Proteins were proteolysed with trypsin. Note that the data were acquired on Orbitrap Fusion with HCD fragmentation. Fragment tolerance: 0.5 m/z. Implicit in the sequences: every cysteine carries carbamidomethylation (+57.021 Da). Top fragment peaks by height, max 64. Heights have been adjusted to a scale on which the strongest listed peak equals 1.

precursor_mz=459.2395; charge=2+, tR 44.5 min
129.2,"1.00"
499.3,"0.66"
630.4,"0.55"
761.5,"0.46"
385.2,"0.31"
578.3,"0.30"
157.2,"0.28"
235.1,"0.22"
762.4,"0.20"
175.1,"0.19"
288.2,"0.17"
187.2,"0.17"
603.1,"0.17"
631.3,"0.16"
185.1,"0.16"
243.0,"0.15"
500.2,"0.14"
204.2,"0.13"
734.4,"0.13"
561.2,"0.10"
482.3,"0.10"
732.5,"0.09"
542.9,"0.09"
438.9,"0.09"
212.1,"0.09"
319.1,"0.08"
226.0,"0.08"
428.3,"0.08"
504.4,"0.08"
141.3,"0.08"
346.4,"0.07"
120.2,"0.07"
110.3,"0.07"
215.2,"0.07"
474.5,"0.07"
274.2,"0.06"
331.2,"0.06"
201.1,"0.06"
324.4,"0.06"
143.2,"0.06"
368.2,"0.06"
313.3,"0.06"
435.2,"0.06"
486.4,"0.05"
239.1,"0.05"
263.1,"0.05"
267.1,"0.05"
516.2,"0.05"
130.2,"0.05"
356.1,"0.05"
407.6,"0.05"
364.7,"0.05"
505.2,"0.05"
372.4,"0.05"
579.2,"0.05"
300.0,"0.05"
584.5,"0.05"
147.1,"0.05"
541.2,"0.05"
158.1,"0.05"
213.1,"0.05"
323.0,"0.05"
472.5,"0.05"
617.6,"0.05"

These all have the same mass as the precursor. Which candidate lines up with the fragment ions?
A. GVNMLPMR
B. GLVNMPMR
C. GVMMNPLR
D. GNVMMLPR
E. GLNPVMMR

Candidate C: GVMMNPLR. Compare the matched b and y ions: 5 for A, 2 for B, 7 for C, 4 for D and 1 for E.

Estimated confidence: 99%
Assignments: y1 (175.1) | y3 (385.2) | y4 (499.3) | y5 (630.4) | y6 (761.5) | b2 (157.2) | y3-NH3 (368.2) | y4-NH3 (482.3) | b5-NH3 (516.2) | a2 (129.2) | b3 or y2 (288.2) | y4 M+1 (500.2) | y5 M+1 (631.3) | y6 M+1 (762.4)